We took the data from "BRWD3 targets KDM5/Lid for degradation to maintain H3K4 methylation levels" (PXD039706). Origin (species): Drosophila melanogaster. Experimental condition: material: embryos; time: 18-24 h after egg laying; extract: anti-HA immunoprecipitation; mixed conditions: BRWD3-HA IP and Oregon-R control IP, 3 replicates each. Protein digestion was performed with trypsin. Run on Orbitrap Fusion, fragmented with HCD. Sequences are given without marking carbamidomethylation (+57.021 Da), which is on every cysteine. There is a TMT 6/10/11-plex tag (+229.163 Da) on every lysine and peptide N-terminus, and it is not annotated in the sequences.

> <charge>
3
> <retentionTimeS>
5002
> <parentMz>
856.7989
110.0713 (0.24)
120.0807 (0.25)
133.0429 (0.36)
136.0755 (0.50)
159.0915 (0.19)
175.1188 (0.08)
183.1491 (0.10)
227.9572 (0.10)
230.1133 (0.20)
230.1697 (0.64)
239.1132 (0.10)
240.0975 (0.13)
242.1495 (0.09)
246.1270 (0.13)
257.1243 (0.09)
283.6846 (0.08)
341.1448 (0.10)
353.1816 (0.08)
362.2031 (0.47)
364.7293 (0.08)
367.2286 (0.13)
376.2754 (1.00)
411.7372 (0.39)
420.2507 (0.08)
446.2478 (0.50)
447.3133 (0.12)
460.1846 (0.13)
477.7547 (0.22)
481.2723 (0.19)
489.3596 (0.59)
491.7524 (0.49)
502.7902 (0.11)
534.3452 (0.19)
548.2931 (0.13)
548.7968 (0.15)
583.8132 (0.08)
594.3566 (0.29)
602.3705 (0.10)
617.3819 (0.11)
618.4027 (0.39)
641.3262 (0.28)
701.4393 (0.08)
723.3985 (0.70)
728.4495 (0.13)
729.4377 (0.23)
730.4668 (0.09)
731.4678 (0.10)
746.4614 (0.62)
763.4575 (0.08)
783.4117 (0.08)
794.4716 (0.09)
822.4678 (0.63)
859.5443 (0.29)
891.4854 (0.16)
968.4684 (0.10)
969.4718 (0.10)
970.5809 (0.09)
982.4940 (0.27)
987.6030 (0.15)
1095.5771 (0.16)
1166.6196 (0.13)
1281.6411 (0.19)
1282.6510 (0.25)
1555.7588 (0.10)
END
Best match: HNLEVCLADATQQIQELK
P(correct): 99%
Next best: nothing close
Modified residues: only the fixed ones
Molecular formula: C105[13C]8H188N28[15N]2O35S
Theoretical neutral mass: 2567.3783 Da
Explained intensity: 71%
Backbone bonds with an ion: 15 of 17
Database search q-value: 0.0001
Measured neutral mass: 2567.375 Da
Fragment assignments:
immonium H 110.0713
immonium C(cam) 133.0429
TQ internal 230.1133
cleaved tag 230.1697
QI internal 242.1495
QQ internal 257.1243
b4++ 362.2031
y4-H2O++ 364.7293
b1 367.2286
y1 376.2754
b5++ 411.7372
CLAD internal 460.1846
b2 481.2723
y2 489.3596
b6++ 491.7524
b7++ 548.2931
b7++ isotope 548.7968
b8++ 583.8132
b3 594.3566
y3 618.4027
b9++ 641.3262
b4 723.3985
y4-H2O 728.4495
y4-NH3 729.4377
y4 746.4614
a5 794.4716
b5 822.4678
y5 859.5443
y6-NH3 970.5809
b6 982.4940
y6 987.6030
b7 1095.5771
b8 1166.6196
b9 1281.6411
b9 isotope 1282.6510